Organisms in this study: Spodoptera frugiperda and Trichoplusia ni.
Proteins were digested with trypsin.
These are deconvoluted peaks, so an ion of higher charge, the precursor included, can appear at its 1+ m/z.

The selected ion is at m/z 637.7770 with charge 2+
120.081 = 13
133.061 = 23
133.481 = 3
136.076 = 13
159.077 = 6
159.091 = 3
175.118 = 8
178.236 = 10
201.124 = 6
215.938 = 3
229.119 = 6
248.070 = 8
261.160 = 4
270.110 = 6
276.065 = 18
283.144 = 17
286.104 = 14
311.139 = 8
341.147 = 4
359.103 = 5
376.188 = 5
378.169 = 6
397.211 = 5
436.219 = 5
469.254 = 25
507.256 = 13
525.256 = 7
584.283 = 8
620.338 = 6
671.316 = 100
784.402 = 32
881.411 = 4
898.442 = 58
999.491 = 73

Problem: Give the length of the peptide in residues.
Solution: Its length is 10 residues.

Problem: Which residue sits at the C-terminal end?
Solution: Arginine [R].

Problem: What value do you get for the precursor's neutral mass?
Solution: In daltons, 1273.539, from (m/z − 1.00728) × 2.

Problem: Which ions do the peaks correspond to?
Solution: 120.081 [imm(F)]; 175.118 [y1]; 201.124 [int(IS)]; 248.070 [a2]; 276.065 [b2]; 359.103 [b3-H2O]; 469.254 [y3]; 584.283 [y4]; 671.316 [y5]; 784.402 [y6]; 881.411 [y7-NH3]; 898.442 [y7]; 999.491 [y8]

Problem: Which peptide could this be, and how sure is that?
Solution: DC[Carbamidomethyl]TNISDFFR
Confidence: firm, 99%
Not ruled out: none close

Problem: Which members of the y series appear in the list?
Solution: y1, y3, y4, y5, y6, y7 and y8.

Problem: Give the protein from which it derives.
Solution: Serine/threonine-protein kinase RIO1 (LOC113497136, A0A7E5VVH7, Trichoplusia ni), residues 328 to 337.

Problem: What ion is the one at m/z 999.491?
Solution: That's y8 at m/z 999.491, in other words the last 8 residues (TNISDFFR), charge 1+.

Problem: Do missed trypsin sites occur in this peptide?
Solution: No, none.